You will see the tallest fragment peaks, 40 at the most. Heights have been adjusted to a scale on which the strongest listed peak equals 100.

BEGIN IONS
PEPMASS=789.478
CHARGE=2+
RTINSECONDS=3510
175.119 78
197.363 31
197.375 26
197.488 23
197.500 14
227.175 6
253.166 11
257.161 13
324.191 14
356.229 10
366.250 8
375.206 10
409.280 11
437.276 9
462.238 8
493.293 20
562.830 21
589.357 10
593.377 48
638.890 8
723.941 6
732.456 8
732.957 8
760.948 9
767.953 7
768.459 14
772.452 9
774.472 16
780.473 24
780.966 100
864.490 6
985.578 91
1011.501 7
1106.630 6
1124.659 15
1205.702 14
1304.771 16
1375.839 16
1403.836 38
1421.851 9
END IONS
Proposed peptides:
1. [Gln->pyro-Glu]-QVLIRPSSK[GG]VVVR	99%
Modifications: cyclisation to pyroglutamate on the N-terminus and a diglycine remnant of ubiquitin on K9; Calculated monoisotopic mass: 1576.9413 Da; Backbone bonds with an ion: 8 of 12; Organism: Phaffia rhodozyma; Residues whose order the peaks leave open: Q1-L3, P6-S8
What each peak is: 175.12 [y1]; 985.58 [y8]; 493.29 [y8²⁺]; 324.19 [b3]; 437.28 [b4]; 593.38 [b5]; 864.49 [b8]; 1106.63 [b9]; 1205.70 [b10]; 1304.77 [b11]; 1403.84 [b12]; 257.16 [y2-NH3]; 356.23 [y3-NH3]; 1124.66 [y9-NH3]; 562.83 [y9-NH3²⁺]; 409.28 [a4]; 1375.84 [a12]; 780.47 [precursor-H2O²⁺]; 780.97 [precursor-NH3²⁺]; 227.18 [int(LI)]

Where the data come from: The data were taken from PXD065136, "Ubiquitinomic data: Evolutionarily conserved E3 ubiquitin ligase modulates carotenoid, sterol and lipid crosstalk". Sample: Phaffia rhodozyma. Recorded for this sample: strain: CBS 6938; material: cells; time: 12 h culture; extract: K-ε-GG ubiquitin remnant peptide enrichment. The sample was digested using trypsin. Acquisition: HCD on Q Exactive HF-X.